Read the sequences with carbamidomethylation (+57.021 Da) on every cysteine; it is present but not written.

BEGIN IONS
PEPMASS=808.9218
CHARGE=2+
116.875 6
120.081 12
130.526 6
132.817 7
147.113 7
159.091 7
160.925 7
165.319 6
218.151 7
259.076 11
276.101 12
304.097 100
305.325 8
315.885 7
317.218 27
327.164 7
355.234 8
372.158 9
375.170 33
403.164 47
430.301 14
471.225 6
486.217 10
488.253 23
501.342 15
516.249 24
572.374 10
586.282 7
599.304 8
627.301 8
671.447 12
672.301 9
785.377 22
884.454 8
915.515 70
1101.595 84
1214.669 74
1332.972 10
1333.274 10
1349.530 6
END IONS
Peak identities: y1 +K = 147.113, y2 +A = 218.151, y3 +V = 317.218, y4 +I = 430.301, y5 +A = 501.342, y6 +A = 572.374, y7 +V = 671.447, y9 +DE = 915.515, y10 +W = 1101.595, y11 +L = 1214.669, b3 +N(deam)GM = 304.097, b4 +V = 403.164, b5 +L = 516.249, a3 = 276.101, a4 = 375.170, a5 = 488.253, internal VAAI = 355.234, immonium W = 159.091
Putative peptide: N(deam)GMVLWDEVAAIVAK - 95%
Theoretical neutral mass: 1615.8280 Da | Error: +0.7 ppm | Explained intensity: 75% | Cleavages seen: 11 of 14 | Organism: Verticillium dahliae | Neutral mass: 1615.829 Da

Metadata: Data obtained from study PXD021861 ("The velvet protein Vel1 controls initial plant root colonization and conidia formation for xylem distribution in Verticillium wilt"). Sampled organism(s): Verticillium dahliae JR2. Digestion protease: trypsin. Measurements were performed with Q Exactive HF as the instrument. Fragment peaks have been charge-reduced to 1+ wherever their charge could be determined.